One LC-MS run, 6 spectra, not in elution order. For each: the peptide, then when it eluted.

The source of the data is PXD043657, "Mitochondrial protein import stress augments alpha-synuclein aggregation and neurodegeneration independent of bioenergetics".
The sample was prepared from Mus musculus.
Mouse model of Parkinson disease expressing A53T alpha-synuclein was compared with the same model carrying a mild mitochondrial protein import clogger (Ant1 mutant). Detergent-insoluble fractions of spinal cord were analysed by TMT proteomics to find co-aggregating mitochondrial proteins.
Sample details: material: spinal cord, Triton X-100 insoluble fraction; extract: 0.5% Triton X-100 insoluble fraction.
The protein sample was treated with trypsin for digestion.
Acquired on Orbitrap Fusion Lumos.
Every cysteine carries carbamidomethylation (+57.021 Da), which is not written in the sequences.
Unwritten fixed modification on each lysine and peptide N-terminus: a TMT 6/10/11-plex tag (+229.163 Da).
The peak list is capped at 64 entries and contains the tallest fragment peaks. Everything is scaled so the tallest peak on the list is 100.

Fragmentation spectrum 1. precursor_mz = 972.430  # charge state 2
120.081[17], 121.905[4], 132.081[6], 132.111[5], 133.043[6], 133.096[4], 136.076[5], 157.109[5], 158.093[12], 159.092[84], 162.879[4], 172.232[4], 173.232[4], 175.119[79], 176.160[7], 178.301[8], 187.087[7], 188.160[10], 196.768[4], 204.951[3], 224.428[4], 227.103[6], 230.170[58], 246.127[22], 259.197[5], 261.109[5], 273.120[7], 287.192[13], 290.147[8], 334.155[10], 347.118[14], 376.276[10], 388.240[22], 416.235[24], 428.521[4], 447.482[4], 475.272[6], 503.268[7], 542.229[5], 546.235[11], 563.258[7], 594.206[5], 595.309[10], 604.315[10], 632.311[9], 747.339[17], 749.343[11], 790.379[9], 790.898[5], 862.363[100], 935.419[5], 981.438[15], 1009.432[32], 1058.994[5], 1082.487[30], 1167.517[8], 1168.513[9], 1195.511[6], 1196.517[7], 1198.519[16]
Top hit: GESEDDFWWCIDR - 0.99
Ions assigned:
120.081[17] [immonium F], 121.905[4] [none], 132.081[6] [none], 132.111[5] [none], 133.043[6] [immonium C(cam)], 133.096[4] [none], 136.076[5] [none], 157.109[5] [y1-18], 158.093[12] [y1-17], 159.092[84] [immonium W], 162.879[4] [none], 172.232[4] [none], 173.232[4] [none], 175.119[79] [y1], 176.160[7] [none], 178.301[8] [none], 187.087[7] [none], 188.160[10] [none], 196.768[4] [none], 204.951[3] [none], 224.428[4] [none], 227.103[6] [none], 230.170[58] [tag ion], 246.127[22] [none], 259.197[5] [a1], 261.109[5] [none], 273.120[7] [y2-17], 287.192[13] [b1], 290.147[8] [y2], 334.155[10] [internal FW], 347.118[14] [internal WC], 376.276[10] [none], 388.240[22] [a2], 416.235[24] [b2], 428.521[4] [none], 447.482[4] [none], 475.272[6] [a3], 503.268[7] [b3], 542.229[5] [none], 546.235[11] [y4-17], 563.258[7] [y4], 594.206[5] [none], 595.309[10] [none], 604.315[10] [a4], 632.311[9] [b4], 747.339[17] [b5], 749.343[11] [y5], 790.379[9] [none], 790.898[5] [none], 862.363[100] [b6], 935.419[5] [y6], 981.438[15] [a7], 1009.432[32] [b7], 1058.994[5] [none], 1082.487[30] [y7], 1167.517[8] [a8], 1168.513[9] [a8 iso1], 1195.511[6] [b8], 1196.517[7] [b8 iso1], 1198.519[16] [none]
RT: 106.8 min

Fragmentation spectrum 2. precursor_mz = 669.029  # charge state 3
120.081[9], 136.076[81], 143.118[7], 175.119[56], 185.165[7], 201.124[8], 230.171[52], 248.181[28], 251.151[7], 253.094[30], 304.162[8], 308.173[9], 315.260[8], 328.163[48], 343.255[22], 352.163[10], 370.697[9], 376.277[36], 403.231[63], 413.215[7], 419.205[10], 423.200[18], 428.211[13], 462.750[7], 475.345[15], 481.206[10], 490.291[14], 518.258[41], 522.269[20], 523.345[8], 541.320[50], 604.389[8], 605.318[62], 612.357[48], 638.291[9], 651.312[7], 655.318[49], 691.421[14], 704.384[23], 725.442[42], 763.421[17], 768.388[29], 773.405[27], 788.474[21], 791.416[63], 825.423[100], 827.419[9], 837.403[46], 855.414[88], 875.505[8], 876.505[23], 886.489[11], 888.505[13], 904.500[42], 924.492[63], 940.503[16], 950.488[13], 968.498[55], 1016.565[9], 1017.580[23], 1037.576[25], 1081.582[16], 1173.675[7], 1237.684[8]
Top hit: LM[Oxidation]DYSLLVGIHDVER - 0.99
Ions assigned:
120.081[9] [none], 136.076[81] [immonium Y], 143.118[7] [none], 175.119[56] [y1], 185.165[7] [none], 201.124[8] [internal SL], 230.171[52] [tag ion], 248.181[28] [none], 251.151[7] [internal IH], 253.094[30] [internal HD], 304.162[8] [y2], 308.173[9] [internal GIH], 315.260[8] [a1], 328.163[48] [y5^2], 343.255[22] [b1], 352.163[10] [internal HDV], 370.697[9] [none], 376.277[36] [none], 403.231[63] [y3], 413.215[7] [y7^2], 419.205[10] [none], 423.200[18] [internal GIHD], 428.211[13] [none], 462.750[7] [y8^2], 475.345[15] [none], 481.206[10] [internal HDVE], 490.291[14] [b2], 518.258[41] [y4], 522.269[20] [none], 523.345[8] [none], 541.320[50] [b3-64], 604.389[8] [none], 605.318[62] [b3], 612.357[48] [none], 638.291[9] [y5-17], 651.312[7] [none], 655.318[49] [y5], 691.421[14] [none], 704.384[23] [b4-64], 725.442[42] [none], 763.421[17] [none], 768.388[29] [b4], 773.405[27] [none], 788.474[21] [none], 791.416[63] [b5-64], 825.423[100] [y7], 827.419[9] [a5], 837.403[46] [b5-18], 855.414[88] [b5], 875.505[8] [none], 876.505[23] [none], 886.489[11] [none], 888.505[13] [none], 904.500[42] [b6-64], 924.492[63] [y8], 940.503[16] [a6], 950.488[13] [b6-18], 968.498[55] [b6], 1016.565[9] [none], 1017.580[23] [b7-64], 1037.576[25] [y9], 1081.582[16] [b7], 1173.675[7] [b9-64], 1237.684[8] [b9]
RT: 104.4 min

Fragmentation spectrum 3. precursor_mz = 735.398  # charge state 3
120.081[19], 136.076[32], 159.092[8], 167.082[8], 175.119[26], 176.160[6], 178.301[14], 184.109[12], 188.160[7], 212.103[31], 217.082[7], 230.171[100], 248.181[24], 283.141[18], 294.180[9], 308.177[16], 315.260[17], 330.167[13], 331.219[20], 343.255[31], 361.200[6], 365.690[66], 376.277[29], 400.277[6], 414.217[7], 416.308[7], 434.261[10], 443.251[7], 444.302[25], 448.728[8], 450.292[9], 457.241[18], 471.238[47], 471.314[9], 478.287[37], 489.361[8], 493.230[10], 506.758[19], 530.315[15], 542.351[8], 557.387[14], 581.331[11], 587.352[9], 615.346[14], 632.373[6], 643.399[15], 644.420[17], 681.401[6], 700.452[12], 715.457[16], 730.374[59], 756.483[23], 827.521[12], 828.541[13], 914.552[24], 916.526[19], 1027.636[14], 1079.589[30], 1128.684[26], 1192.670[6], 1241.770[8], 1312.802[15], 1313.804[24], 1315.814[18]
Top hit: TFHDPNAIYSELILWR - 0.99
Ions assigned:
120.081[19] [immonium F], 136.076[32] [immonium Y], 159.092[8] [immonium W], 167.082[8] [none], 175.119[26] [y1], 176.160[6] [none], 178.301[14] [none], 184.109[12] [none], 188.160[7] [none], 212.103[31] [none], 217.082[7] [none], 230.171[100] [tag ion], 248.181[24] [none], 283.141[18] [internal PNA], 294.180[9] [none], 308.177[16] [b3^2], 315.260[17] [none], 330.167[13] [internal SEL], 331.219[20] [b1], 343.255[31] [none], 361.200[6] [y2], 365.690[66] [b4^2], 376.277[29] [none], 400.277[6] [none], 414.217[7] [b5^2], 416.308[7] [none], 434.261[10] [none], 443.251[7] [internal SELI], 444.302[25] [none], 448.728[8] [none], 450.292[9] [a2], 457.241[18] [none], 471.238[47] [b6^2], 471.314[9] [none], 478.287[37] [b2], 489.361[8] [none], 493.230[10] [internal IYSE], 506.758[19] [b7^2], 530.315[15] [none], 542.351[8] [none], 557.387[14] [none], 581.331[11] [none], 587.352[9] [a3], 615.346[14] [b3], 632.373[6] [none], 643.399[15] [none], 644.420[17] [none], 681.401[6] [none], 700.452[12] [y5], 715.457[16] [none], 730.374[59] [b4], 756.483[23] [none], 827.521[12] [none], 828.541[13] [none], 914.552[24] [none], 916.526[19] [y7], 1027.636[14] [none], 1079.589[30] [y8], 1128.684[26] [none], 1192.670[6] [y9], 1241.770[8] [none], 1312.802[15] [none], 1313.804[24] [none], 1315.814[18] [none]
RT: 114.6 min

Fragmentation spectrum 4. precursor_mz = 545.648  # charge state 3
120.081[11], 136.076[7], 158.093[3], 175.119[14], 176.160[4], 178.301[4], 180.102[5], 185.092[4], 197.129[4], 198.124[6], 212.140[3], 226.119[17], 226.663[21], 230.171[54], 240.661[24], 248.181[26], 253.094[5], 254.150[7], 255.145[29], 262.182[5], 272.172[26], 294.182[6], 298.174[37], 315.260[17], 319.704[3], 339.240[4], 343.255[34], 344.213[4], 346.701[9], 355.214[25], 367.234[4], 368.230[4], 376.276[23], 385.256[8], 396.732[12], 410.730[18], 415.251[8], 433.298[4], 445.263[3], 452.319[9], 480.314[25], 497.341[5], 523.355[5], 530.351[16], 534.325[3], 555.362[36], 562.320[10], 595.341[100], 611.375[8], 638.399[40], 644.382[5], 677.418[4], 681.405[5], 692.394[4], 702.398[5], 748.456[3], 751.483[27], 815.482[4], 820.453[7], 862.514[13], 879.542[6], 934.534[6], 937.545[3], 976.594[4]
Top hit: LHDPQLM[Oxidation]GIIPR - 0.99
Ions assigned:
120.081[11] [none], 136.076[7] [none], 158.093[3] [y1-17], 175.119[14] [y1], 176.160[4] [none], 178.301[4] [none], 180.102[5] [none], 185.092[4] [none], 197.129[4] [none], 198.124[6] [internal PQ-28], 212.140[3] [none], 226.119[17] [internal PQ], 226.663[21] [none], 230.171[54] [tag ion], 240.661[24] [b2^2], 248.181[26] [none], 253.094[5] [internal HD], 254.150[7] [none], 255.145[29] [y2-17], 262.182[5] [none], 272.172[26] [y2], 294.182[6] [none], 298.174[37] [b3^2], 315.260[17] [a1], 319.704[3] [none], 339.240[4] [none], 343.255[34] [b1], 344.213[4] [none], 346.701[9] [b4^2], 355.214[25] [none], 367.234[4] [none], 368.230[4] [y3-17], 376.276[23] [none], 385.256[8] [y3], 396.732[12] [none], 410.730[18] [b5^2], 415.251[8] [none], 433.298[4] [none], 445.263[3] [none], 452.319[9] [a2], 480.314[25] [b2], 497.341[5] [none], 523.355[5] [none], 530.351[16] [none], 534.325[3] [none], 555.362[36] [y5], 562.320[10] [none], 595.341[100] [b3], 611.375[8] [none], 638.399[40] [y6-64], 644.382[5] [none], 677.418[4] [none], 681.405[5] [none], 692.394[4] [b4], 702.398[5] [y6], 748.456[3] [none], 751.483[27] [y7-64], 815.482[4] [y7], 820.453[7] [b5], 862.514[13] [none], 879.542[6] [y8-64], 934.534[6] [none], 937.545[3] [none], 976.594[4] [y9-64]
RT: 76.7 min

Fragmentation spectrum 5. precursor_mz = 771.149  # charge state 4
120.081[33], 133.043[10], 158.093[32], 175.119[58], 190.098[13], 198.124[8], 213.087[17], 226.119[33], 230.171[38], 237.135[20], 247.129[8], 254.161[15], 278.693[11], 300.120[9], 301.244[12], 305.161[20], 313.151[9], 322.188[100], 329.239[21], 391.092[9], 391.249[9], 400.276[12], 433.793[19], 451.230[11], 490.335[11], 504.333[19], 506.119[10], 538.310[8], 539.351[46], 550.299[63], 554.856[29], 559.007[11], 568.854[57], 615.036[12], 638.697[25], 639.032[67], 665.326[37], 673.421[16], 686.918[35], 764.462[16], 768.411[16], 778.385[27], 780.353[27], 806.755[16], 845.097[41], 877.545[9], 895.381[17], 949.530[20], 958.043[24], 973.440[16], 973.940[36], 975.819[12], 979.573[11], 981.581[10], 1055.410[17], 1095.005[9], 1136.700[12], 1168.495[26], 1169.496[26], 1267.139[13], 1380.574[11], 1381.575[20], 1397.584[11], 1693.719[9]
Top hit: VARPQILEPRPQSPDLCDDDVEFR - 0.99
Ions assigned:
120.081[33] [immonium F], 133.043[10] [immonium C(cam)], 158.093[32] [y1-17], 175.119[58] [y1], 190.098[13] [none], 198.124[8] [none], 213.087[17] [internal PD], 226.119[33] [y3^2], 230.171[38] [tag ion], 237.135[20] [none], 247.129[8] [none], 254.161[15] [internal RP], 278.693[11] [b3^2], 300.120[9] [internal SPD], 301.244[12] [a1], 305.161[20] [y2-17], 313.151[9] [internal PQS], 322.188[100] [y2], 329.239[21] [b1], 391.092[9] [internal CDD], 391.249[9] [b5^2], 400.276[12] [b2], 433.793[19] [none], 451.230[11] [y3], 490.335[11] [none], 504.333[19] [b7^2], 506.119[10] [internal CDDD], 538.310[8] [none], 539.351[46] [b3-17], 550.299[63] [y4], 554.856[29] [none], 559.007[11] [none], 568.854[57] [b8^2], 615.036[12] [none], 638.697[25] [b15^3], 639.032[67] [none], 665.326[37] [y5], 673.421[16] [none], 686.918[35] [b10-17^2], 764.462[16] [b5-17], 768.411[16] [none], 778.385[27] [none], 780.353[27] [y6], 806.755[16] [none], 845.097[41] [none], 877.545[9] [b6-17], 895.381[17] [y7], 949.530[20] [none], 958.043[24] [none], 973.440[16] [y16^2], 973.940[36] [y16^2 iso1], 975.819[12] [none], 979.573[11] [none], 981.581[10] [none], 1055.410[17] [y8], 1095.005[9] [none], 1136.700[12] [b8], 1168.495[26] [y9], 1169.496[26] [y9 iso1], 1267.139[13] [none], 1380.574[11] [y11], 1381.575[20] [none], 1397.584[11] [none], 1693.719[9] [none]
RT: 89.2 min

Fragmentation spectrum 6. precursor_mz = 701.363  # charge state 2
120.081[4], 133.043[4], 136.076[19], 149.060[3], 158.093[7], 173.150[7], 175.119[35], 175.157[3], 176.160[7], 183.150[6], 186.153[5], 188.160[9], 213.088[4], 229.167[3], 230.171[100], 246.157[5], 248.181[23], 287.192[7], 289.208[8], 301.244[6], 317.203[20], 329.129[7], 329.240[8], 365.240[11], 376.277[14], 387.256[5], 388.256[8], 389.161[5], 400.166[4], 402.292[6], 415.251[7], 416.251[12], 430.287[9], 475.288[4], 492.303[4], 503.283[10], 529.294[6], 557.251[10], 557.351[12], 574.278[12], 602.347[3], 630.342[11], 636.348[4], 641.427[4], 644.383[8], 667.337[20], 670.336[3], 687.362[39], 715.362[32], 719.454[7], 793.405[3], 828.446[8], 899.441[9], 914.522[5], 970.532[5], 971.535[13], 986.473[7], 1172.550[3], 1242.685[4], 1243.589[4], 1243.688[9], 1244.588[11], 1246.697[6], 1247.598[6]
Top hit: WSPDIPACAR - 0.99
Ions assigned:
120.081[4] [none], 133.043[4] [immonium C(cam)], 136.076[19] [none], 149.060[3] [none], 158.093[7] [y1-17], 173.150[7] [none], 175.119[35] [y1], 175.157[3] [none], 176.160[7] [none], 183.150[6] [none], 186.153[5] [none], 188.160[9] [none], 213.088[4] [none], 229.167[3] [none], 230.171[100] [tag ion], 246.157[5] [y2], 248.181[23] [none], 287.192[7] [none], 289.208[8] [none], 301.244[6] [none], 317.203[20] [none], 329.129[7] [internal PAC], 329.240[8] [none], 365.240[11] [none], 376.277[14] [none], 387.256[5] [none], 388.256[8] [a1], 389.161[5] [y3-17], 400.166[4] [internal PACA], 402.292[6] [none], 415.251[7] [none], 416.251[12] [b1], 430.287[9] [none], 475.288[4] [a2], 492.303[4] [none], 503.283[10] [b2], 529.294[6] [none], 557.251[10] [y5-17], 557.351[12] [none], 574.278[12] [y5], 602.347[3] [none], 630.342[11] [none], 636.348[4] [none], 641.427[4] [none], 644.383[8] [none], 667.337[20] [none], 670.336[3] [y6-17], 687.362[39] [y6], 715.362[32] [b4], 719.454[7] [none], 793.405[3] [none], 828.446[8] [b5], 899.441[9] [y8], 914.522[5] [none], 970.532[5] [none], 971.535[13] [none], 986.473[7] [y9], 1172.550[3] [none], 1242.685[4] [none], 1243.589[4] [none], 1243.688[9] [none], 1244.588[11] [none], 1246.697[6] [none], 1247.598[6] [none]
RT: 81.8 min